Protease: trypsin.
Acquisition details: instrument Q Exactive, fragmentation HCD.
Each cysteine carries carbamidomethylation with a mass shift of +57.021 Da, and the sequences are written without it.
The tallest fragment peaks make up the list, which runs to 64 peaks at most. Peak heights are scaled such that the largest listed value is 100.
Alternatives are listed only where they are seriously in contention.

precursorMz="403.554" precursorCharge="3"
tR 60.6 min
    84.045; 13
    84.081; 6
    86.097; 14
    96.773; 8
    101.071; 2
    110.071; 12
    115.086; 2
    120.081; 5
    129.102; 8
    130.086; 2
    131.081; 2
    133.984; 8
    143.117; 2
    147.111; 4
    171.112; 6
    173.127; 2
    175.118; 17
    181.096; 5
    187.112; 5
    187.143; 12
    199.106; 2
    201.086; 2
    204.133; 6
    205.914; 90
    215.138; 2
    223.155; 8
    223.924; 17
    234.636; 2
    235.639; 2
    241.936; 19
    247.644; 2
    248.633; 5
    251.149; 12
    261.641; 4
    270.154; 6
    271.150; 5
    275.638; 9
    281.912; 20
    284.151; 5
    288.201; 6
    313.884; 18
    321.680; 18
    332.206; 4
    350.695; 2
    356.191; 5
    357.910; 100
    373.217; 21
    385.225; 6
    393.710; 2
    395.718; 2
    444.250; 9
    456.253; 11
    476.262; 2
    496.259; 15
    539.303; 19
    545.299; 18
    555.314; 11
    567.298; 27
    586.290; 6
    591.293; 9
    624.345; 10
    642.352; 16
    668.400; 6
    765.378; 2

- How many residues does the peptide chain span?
  Its length is 12 residues.

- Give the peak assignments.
  567.298 (b6), 373.217 (y3), 539.303 (a6), 545.299 (y5), 321.680 (y6^2), 175.118 (y1), 642.352 (y6), 496.259 (b5), 84.045 (imm. Q-NH3), 624.345 (y6-H2O), 444.250 (y4), 275.638 (b6-NH3^2), 187.112 (y3^2), 284.151 (b6^2), 356.191 (y3-NH3), 248.633 (b5^2), 271.150 (b3), 101.071 (imm. Q)

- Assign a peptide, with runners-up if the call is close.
  1) GGRPQAPTAPTR: confident, 99%